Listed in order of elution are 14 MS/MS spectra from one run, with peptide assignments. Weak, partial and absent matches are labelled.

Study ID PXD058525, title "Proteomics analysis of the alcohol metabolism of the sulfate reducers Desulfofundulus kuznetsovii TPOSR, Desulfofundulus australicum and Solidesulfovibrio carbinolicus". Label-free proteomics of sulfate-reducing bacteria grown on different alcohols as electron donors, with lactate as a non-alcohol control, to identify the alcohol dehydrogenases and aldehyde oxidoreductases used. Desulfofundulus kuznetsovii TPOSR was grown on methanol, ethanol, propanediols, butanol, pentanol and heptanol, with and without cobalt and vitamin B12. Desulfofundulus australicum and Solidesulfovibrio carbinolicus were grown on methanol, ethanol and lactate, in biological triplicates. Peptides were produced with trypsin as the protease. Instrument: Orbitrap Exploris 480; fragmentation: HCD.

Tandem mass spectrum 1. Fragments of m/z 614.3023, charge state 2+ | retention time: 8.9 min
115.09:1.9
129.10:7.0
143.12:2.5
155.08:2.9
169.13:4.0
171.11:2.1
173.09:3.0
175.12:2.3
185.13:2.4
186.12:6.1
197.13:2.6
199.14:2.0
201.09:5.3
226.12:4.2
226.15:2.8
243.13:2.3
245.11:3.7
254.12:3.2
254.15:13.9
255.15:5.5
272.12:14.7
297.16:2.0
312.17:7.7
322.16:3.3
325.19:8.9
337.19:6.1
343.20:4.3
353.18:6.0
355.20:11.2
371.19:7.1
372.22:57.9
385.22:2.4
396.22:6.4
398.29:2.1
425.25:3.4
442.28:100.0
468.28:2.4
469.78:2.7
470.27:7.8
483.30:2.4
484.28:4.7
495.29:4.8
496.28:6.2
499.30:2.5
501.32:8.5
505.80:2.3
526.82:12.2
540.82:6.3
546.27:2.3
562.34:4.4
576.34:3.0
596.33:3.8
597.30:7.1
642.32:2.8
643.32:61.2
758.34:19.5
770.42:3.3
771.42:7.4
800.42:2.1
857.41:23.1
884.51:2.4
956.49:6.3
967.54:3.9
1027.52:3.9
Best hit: EAAVVDPGAEGGR - firm, 99%
Modifications: none
Theoretical neutral mass: 1226.5891 Da
Ion assignments:
ion	m/z
y(7)	643.32
y(9)	857.41
y(8)	758.34
b(3)	272.12
b(4)	371.19
y(10)	956.49
b(4)-H2O	353.18
b(2)	201.09
a(4)	343.20
internal PGA	226.12
y(11)	1027.52
b(3)-H2O	254.12
a(2)	173.09
y(6)	546.27
y(1)	175.12

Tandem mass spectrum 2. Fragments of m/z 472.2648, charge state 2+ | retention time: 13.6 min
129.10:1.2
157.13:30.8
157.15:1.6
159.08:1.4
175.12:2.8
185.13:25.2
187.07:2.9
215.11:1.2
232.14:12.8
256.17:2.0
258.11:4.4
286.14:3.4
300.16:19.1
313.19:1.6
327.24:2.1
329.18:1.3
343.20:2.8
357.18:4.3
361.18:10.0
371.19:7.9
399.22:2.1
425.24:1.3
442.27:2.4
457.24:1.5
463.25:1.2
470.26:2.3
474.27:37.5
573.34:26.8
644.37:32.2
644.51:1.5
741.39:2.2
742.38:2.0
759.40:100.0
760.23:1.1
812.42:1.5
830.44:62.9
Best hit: IADAVLEGR - firm, 99%
Modifications: none
Theoretical neutral mass: 942.5134 Da
Ion assignments:
ion	m/z
y(7)	759.40
y(8)	830.44
y(4)	474.27
y(6)	644.37
a(2)	157.13
y(5)	573.34
b(2)	185.13
b(3)	300.16
y(2)	232.14
y(3)	361.18
b(4)	371.19
internal ADA	258.11
internal ADAV	357.18
internal DAV	286.14
internal AD	187.07
y(1)	175.12
a(4)	343.20
a(5)	442.27
b(5)	470.26
y(7)-H2O	741.39
internal DAVL	399.22
y(7)-NH3	742.38
y(4)-NH3	457.24
internal AD-CO	159.08
y(2)-NH3	215.11

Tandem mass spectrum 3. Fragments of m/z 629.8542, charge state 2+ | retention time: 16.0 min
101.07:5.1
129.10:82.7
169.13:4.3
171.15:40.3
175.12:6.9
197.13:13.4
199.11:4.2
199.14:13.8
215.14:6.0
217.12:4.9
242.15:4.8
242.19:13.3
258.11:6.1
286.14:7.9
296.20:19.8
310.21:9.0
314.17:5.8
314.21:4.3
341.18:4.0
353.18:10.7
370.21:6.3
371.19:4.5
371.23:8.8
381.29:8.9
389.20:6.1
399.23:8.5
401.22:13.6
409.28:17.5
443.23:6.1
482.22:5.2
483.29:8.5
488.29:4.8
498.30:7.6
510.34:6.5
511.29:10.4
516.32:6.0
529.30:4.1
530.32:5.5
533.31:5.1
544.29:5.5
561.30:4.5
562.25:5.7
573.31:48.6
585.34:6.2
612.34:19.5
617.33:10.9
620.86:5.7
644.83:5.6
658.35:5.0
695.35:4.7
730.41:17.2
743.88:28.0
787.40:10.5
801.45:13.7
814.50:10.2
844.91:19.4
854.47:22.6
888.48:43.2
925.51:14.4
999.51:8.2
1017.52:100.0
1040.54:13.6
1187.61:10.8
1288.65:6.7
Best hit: IKESALEEIAR - firm, 99%
Modifications: none
Theoretical neutral mass: 1257.6929 Da
Ion assignments:
ion	m/z
y(9)	1017.52
y(10)++	573.31
y(8)	888.48
y(6)	730.41
y(7)	801.45
b(2)	242.19
y(5)	617.33
b(5)-H2O	511.29
b(3)	371.23
y(9)-H2O	999.51
y(1)	175.12
p-H2O++	620.86
y(4)	488.29
b(5)	529.30

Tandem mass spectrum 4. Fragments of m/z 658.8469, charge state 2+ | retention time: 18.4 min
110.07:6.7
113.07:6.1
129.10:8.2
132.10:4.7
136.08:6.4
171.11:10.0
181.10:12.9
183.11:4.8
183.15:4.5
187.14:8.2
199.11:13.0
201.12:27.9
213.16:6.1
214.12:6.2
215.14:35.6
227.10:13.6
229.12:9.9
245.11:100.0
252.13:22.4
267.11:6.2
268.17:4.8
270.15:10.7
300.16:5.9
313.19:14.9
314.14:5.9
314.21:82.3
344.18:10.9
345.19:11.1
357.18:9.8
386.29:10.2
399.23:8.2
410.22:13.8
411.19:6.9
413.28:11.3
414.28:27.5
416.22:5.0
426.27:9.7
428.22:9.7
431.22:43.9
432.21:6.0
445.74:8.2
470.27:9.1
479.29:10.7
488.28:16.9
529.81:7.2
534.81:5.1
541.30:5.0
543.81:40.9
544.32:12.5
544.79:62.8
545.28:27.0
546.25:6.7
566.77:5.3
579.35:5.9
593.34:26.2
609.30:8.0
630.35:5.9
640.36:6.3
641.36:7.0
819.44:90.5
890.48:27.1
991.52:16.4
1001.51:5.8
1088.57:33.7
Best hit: EVPTAPLSSYPR - good, 90%
Modifications: none
Theoretical neutral mass: 1315.6772 Da
Ion assignments:
ion	m/z
y(7)	819.44
y(10)++	544.79
y(10)	1088.57
a(2)	201.12
y(8)	890.48
internal PTA-H2O	252.13
y(9)	991.52
y(7)++	410.22
internal PTA	270.15
b(2)	229.12
y(8)++	445.74
y(5)	609.30
imm(Y)	136.08

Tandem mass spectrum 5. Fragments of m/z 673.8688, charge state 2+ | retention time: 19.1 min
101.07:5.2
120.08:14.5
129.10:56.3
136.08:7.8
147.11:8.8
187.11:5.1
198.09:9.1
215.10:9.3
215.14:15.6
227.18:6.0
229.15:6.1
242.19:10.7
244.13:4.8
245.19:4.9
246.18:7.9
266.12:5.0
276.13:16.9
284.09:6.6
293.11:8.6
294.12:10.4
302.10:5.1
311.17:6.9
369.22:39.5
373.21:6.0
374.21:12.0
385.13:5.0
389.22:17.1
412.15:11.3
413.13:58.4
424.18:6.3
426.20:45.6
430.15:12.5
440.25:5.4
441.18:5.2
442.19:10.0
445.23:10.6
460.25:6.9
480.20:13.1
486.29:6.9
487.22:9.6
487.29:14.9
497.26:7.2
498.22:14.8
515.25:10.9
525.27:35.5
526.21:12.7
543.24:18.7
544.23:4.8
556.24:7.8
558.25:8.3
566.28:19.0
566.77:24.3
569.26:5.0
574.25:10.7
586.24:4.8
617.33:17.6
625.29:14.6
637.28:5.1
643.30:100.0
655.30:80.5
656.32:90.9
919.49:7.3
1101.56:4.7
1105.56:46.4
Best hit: LKGEGETTWVVK - good, 90%
Modifications: none
Theoretical neutral mass: 1345.7242 Da
Ion assignments:
ion	m/z
y(1)-H2O	129.10
y(10)	1105.56
y(11)++	617.33
b(2)	242.19
y(1)	147.11
y(2)	246.18
y(8)	919.49
y(8)++	460.25
y(2)-NH3	229.15
b(10)	1101.56

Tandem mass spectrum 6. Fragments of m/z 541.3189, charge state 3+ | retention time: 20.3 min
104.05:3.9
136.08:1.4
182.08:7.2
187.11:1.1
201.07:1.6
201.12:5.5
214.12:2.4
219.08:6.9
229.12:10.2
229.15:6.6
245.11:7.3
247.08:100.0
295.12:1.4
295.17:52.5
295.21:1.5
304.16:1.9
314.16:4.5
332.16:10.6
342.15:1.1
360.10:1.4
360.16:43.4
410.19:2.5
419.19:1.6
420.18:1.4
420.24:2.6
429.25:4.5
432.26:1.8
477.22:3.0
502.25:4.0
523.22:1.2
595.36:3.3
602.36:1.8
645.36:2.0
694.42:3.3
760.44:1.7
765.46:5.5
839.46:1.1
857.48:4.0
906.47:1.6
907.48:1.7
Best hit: IRPDLVAPGTGIVSAR - good, 90%
Modifications: none
Theoretical neutral mass: 1620.9311 Da
Ion assignments:
ion	m/z
b(7)	765.46
y(9)++	429.25
y(9)	857.48
b(5)	595.36
b(6)	694.42
y(9)-H2O++	420.24
y(4)	432.26
y(6)	602.36
y(8)	760.44
y(9)-H2O	839.46

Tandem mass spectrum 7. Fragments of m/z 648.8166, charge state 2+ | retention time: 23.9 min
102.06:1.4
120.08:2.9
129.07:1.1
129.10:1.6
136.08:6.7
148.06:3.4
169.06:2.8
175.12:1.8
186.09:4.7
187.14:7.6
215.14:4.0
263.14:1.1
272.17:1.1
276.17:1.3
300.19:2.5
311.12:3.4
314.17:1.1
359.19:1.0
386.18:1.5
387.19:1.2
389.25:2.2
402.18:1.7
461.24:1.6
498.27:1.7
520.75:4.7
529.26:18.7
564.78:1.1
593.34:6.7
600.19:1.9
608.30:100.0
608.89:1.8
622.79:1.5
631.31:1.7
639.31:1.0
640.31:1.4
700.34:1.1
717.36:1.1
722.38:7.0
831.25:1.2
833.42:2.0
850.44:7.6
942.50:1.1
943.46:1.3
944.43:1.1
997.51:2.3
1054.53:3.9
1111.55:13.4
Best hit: GQGGFQEGFLTR - good, 90%
Modifications: none
Theoretical neutral mass: 1295.6258 Da
Ion assignments:
ion	m/z
y(10)	1111.55
y(7)	850.44
y(6)	722.38
y(5)	593.34
b(2)	186.09
y(9)	1054.53
imm(F)	120.08
b(2)-NH3	169.06
y(8)	997.51
y(3)	389.25
y(7)-NH3	833.42
y(1)	175.12
p-NH3++	640.31
imm(E)	102.06
y(2)	276.17

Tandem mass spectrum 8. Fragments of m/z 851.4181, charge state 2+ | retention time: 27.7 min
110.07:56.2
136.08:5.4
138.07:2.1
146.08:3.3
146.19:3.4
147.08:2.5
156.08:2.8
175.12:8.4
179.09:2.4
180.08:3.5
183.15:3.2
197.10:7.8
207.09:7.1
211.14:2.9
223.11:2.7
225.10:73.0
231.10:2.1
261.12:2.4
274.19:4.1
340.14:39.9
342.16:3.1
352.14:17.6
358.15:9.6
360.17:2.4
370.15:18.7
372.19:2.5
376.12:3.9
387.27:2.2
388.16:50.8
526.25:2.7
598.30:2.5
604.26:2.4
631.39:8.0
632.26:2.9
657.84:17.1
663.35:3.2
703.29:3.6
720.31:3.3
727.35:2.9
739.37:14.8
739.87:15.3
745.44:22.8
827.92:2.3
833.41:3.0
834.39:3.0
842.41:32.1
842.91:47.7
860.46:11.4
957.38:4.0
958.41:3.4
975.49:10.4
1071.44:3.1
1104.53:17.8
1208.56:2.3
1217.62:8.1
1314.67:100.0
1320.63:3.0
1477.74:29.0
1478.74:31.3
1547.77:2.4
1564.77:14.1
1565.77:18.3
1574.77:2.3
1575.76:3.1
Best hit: HSYPIEDDNPFIVR - firm, 99%
Modifications: none
Theoretical neutral mass: 1700.8158 Da
Ion assignments:
ion	m/z
y(11)	1314.67
b(2)	225.10
imm(H)	110.07
b(3)	388.16
p-NH3++	842.91
p-H2O++	842.41
y(12) 13C	1478.74
y(12)	1477.74
y(6)	745.44
b(3)-H2O	370.15
y(13) 13C	1565.77
y(9)	1104.53
y(11)++	657.84
y(12)++ 13C	739.87
y(12)++	739.37
y(13)	1564.77
y(7)	860.46
y(8)	975.49
y(1)	175.12
y(10)	1217.62
y(5)	631.39
a(2)	197.10
b(2)-H2O	207.09
imm(Y)	136.08
y(2)	274.19
internal PI-CO	183.15
b(9)	1071.44
internal PI	211.14
b(6)	727.35
b(5)	598.30
a(3)	360.17
internal YP	261.12
y(3)	387.27

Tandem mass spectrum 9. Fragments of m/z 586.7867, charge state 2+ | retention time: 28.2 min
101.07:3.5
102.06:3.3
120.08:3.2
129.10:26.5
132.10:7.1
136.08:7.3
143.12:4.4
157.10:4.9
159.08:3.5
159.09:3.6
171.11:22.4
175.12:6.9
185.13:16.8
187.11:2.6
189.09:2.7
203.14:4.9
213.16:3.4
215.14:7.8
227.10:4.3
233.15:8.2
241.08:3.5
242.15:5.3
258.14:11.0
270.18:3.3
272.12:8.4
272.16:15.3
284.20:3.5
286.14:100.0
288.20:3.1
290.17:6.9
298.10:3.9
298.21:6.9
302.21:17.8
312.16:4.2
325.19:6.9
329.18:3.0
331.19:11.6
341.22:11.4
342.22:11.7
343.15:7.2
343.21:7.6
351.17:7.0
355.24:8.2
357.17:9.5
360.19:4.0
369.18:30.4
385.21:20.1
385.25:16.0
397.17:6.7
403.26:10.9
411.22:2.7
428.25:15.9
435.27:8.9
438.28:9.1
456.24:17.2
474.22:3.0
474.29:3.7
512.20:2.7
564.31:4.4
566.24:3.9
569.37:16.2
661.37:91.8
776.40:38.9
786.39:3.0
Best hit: [Gln->pyro-Glu]-QEGVDPEFIR - firm, 99%
Modifications: cyclisation to pyroglutamate on the N-terminus
Theoretical neutral mass: 1171.5510 Da
Ion assignments:
ion	m/z
internal EGV	286.14
y(5)	661.37
y(6)	776.40
a(4)	369.18
y(5)++	331.19
y(3)	435.27
internal GVD	272.12
y(1)	175.12
b(4)	397.17
y(4)	564.31
internal VDP	312.16
b(3)	298.10
b(2)	241.08
imm(Q)	101.07
imm(E)	102.06
imm(F)	120.08
y(2)	288.20
b(5)	512.20

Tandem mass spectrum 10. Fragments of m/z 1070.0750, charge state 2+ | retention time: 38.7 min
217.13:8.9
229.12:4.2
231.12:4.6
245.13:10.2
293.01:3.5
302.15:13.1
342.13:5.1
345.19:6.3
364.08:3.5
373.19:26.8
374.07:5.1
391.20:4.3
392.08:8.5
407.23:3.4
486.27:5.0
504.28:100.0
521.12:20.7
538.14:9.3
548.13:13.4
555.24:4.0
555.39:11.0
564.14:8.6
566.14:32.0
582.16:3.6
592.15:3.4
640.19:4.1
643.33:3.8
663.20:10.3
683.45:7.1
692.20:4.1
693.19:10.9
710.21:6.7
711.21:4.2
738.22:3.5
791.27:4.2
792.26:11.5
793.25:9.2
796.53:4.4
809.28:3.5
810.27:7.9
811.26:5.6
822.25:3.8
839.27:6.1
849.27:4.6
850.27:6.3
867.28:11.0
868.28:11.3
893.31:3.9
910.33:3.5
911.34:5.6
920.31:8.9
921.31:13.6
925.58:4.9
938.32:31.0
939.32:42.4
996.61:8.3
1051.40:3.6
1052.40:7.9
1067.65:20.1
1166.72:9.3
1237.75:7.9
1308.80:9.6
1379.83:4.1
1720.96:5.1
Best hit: MVTSPDEAAAVAAEIGAPVVIK - good, 90%
Modifications: none
Theoretical neutral mass: 2138.1293 Da
Ion assignments:
ion	m/z
y(11)	1067.65
y(5)	555.39
y(14)	1308.80
y(12)	1166.72
y(10)	996.61
y(13)	1237.75
y(7)	683.45
y(18)	1720.96
y(9)	925.58
b(2)	231.12
y(8)	796.53
y(15)	1379.83

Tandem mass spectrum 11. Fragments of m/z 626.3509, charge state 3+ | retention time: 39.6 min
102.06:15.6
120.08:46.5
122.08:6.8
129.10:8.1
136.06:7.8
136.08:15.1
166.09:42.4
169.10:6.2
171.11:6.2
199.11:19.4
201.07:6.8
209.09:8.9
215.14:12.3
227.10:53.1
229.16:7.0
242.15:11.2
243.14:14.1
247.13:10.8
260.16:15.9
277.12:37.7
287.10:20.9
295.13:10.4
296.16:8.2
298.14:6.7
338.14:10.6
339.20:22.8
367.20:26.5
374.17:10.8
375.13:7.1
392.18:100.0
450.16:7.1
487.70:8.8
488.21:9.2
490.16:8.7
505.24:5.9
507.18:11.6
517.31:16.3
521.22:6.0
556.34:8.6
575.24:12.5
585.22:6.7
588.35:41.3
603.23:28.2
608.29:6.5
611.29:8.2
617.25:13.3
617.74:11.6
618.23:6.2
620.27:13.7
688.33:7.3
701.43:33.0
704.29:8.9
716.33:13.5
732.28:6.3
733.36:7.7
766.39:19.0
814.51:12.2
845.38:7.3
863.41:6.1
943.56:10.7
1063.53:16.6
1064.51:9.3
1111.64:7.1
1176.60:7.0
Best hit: NKFGGVYPAEIIAQTLR - good, 90%
Modifications: none
Theoretical neutral mass: 1876.0207 Da
Ion assignments:
ion	m/z
imm(F)	120.08
y(5)	588.35
y(6)	701.43
b(7)	766.39
b(10)	1063.53
y(4)	517.31
imm(E)	102.06
imm(Y)	136.08
y(7)	814.51
y(8)	943.56
y(10)++	556.34
y(10)	1111.64
b(11)	1176.60
internal PAE	298.14

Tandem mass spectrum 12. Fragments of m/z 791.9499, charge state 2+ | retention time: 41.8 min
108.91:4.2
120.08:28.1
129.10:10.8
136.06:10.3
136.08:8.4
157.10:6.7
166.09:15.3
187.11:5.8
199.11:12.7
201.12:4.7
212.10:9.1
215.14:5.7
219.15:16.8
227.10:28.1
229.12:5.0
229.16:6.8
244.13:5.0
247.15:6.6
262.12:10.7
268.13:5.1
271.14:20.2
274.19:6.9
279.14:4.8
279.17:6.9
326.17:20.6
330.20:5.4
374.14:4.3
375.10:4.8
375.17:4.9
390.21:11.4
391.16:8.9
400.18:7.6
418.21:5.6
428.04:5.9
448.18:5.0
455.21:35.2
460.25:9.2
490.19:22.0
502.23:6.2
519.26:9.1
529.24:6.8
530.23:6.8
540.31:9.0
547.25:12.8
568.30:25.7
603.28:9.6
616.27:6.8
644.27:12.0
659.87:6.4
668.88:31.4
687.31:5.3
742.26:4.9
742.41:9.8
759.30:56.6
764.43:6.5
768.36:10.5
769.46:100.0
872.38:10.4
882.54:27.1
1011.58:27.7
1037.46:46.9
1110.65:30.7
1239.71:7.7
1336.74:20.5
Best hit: VFPEVEIPLVGEVR - firm, 99%
Modifications: none
Theoretical neutral mass: 1581.8766 Da
Ion assignments:
ion	m/z
y(7)	769.46
internal PEVE	455.21
y(12)++	668.88
y(10)	1110.65
imm(F)	120.08
y(9)	1011.58
y(8)	882.54
internal PEVEI	568.30
internal PEV	326.17
y(12)	1336.74
a(2)	219.15
y(13)++	742.41
y(4)	460.25
y(11)	1239.71
y(2)	274.19
b(2)	247.15
y(12)-H2O++	659.87

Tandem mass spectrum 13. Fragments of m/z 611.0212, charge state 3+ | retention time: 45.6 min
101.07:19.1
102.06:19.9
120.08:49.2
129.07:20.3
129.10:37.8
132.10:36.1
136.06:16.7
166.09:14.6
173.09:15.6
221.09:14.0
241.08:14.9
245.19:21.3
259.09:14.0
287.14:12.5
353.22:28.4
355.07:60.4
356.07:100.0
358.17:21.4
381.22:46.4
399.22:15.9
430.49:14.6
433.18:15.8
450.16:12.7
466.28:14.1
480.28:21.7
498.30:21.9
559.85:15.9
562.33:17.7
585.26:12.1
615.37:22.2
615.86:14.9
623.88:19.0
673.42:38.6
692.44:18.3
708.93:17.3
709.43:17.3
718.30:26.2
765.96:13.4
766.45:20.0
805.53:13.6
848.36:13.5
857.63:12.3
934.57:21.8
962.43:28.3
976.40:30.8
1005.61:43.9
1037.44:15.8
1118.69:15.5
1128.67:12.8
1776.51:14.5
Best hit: GAATNAVQIAELLIKYR - firm, 99%
Modifications: none
Theoretical neutral mass: 1830.0363 Da
Ion assignments:
ion	m/z
y(8)	1005.61
y(11)++	673.42
y(10)-NH3++	615.37
y(7)	934.57
internal AATN	358.17
b(2)	129.07
imm(E)	102.06
a(2)	101.07
y(10)++	623.88
y(5)	692.44
y(4)-NH3	562.33
y(12)++ 13C	709.43
y(12)++	708.93
y(9)++	559.85
y(9)	1118.69
y(3)	466.28
y(6)	805.53
y(13)++	765.96
internal ATN	287.14

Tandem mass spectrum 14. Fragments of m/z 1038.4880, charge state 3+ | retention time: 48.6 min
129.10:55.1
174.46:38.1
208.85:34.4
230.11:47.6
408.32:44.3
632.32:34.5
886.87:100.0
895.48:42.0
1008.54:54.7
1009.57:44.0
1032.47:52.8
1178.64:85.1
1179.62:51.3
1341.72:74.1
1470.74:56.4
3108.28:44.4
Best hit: DTDRDFFMSAEEAKEYGIIDEVLTYR - tentative, 60%
Ion assignments:
ion	m/z
b(15)++	886.87
y(10)	1178.64
y(11)	1341.72
y(12)	1470.74
y(8)	1008.54
p-H2O+++	1032.47